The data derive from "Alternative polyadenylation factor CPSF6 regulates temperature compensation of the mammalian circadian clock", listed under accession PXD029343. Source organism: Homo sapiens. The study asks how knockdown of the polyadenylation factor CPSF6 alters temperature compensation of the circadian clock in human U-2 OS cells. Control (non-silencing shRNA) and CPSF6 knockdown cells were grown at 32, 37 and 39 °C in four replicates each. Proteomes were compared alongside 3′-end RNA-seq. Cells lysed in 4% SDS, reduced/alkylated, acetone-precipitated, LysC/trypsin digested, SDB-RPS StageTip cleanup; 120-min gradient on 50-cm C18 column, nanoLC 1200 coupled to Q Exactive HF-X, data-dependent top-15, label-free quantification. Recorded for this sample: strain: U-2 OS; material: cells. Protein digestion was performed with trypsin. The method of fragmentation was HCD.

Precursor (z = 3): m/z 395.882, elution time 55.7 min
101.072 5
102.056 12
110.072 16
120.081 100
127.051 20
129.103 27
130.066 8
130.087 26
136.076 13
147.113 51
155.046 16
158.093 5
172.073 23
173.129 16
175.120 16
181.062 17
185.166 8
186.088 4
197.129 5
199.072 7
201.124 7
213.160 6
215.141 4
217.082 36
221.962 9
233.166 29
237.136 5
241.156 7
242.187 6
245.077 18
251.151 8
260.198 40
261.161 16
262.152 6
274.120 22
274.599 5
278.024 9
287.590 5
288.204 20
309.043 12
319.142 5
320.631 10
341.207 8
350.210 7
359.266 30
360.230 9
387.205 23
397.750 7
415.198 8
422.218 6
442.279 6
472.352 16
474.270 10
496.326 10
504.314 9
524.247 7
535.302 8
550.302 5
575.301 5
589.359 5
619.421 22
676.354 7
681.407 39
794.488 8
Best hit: DEFLGQVHLK
Estimated confidence: 98%
PTMs: none; Monoisotopic mass: 1184.6190 Da; Share of listed intensity explained: 44%; Bond coverage: 6 of 9; Protein match: Calpain-5 (CAPN5, O15484); Position in protein: 589-598; Species: Homo sapiens
Annotated peaks: 101.072 -> immonium Q, 102.056 -> immonium E, 110.072 -> immonium H, 120.081 -> immonium F, 129.103 -> y1-H2O, 130.087 -> y1-NH3, 147.113 -> y1, 217.082 -> a2, 242.187 -> y2-H2O, 245.077 -> b2, 260.198 -> y2, 341.207 -> y6^2, 397.750 -> y7^2, 422.218 -> internal GQVH, 496.326 -> y4, 681.407 -> y6, 794.488 -> y7